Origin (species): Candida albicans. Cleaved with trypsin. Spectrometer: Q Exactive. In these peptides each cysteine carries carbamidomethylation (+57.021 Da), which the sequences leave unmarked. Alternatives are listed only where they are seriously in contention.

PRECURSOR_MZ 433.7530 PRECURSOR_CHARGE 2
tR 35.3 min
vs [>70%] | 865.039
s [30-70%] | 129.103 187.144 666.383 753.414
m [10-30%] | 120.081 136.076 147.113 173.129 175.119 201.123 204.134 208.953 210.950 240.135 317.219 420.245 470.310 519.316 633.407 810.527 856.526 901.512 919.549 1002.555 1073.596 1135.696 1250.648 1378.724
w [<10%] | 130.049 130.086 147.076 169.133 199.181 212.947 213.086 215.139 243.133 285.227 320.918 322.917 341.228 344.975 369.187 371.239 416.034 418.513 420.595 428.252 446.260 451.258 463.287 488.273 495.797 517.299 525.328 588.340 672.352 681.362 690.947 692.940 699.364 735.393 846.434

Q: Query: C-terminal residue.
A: Lysine, written K.

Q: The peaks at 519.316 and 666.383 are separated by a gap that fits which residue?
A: The gap is 147.067, which matches phenylalanine (F), residue mass 147.068.

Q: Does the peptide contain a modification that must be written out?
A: No modifications to list.

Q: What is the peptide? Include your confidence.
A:
1. LSFVSSVK - 0.99

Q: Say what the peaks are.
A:
ion	m/z
y7	753.41
y6	666.38
y1-H2O	129.10
b2	201.12
F immonium	120.08
y5	519.32
y4	420.25
a2	173.13
y1	147.11
y1-NH3	130.09

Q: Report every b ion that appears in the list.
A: b2.

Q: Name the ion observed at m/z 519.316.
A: Peak at m/z 519.316, assigned y5: the last 5 residues (VSSVK), charge 1+.

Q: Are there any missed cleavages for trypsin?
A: The peptide contains none.